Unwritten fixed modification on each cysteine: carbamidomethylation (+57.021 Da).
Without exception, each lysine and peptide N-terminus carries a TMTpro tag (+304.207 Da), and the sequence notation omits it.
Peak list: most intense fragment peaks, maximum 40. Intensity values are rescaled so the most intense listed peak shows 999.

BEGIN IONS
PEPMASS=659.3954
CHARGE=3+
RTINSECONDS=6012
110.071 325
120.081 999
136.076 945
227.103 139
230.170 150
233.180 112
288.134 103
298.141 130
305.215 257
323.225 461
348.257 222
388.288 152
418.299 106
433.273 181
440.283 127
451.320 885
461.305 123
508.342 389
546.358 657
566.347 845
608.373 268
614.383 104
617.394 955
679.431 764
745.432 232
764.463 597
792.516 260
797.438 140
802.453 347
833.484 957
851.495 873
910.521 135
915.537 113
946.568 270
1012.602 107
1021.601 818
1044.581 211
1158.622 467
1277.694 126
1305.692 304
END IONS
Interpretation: GAIAFSLGYLLDK
Reliability: high
Mods: only the fixed ones
Molecular formula: C81[13C]14H152N16[15N]4O24
Calculated monoisotopic mass: 1975.1639 Da
Error: +0.2 ppm
Matched intensity: 68%
Bond coverage: 11 of 12
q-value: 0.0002
Source protein: Sodium/hydrogen exchanger 1 (Slc9a1, P26431)
Location: 463-475
Protein's organism: Rattus norvegicus
What each peak is: 120.08 (immonium F) | 833.48 (b6-H2O) | 617.39 (b4) | 136.08 (immonium Y) | 451.32 (y1) | 851.50 (b6) | 566.35 (y2) | 1021.60 (b8) | 679.43 (y3) | 546.36 (b3) | 764.46 (b5) | 946.57 (b7-H2O) | 792.52 (y4) | 305.22 (tag ion) | 433.27 (b2) | 1012.60 (y6)

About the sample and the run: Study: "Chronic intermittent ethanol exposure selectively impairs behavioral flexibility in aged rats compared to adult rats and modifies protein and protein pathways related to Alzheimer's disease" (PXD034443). Species of origin: Rattus norvegicus. Experimental condition: material: hippocampus; time: aged (70 weeks old at start); tmt mix: ethanol gavage and water gavage rats; fraction: 22. Digested with trypsin. The instrument in this experiment was Q Exactive HF.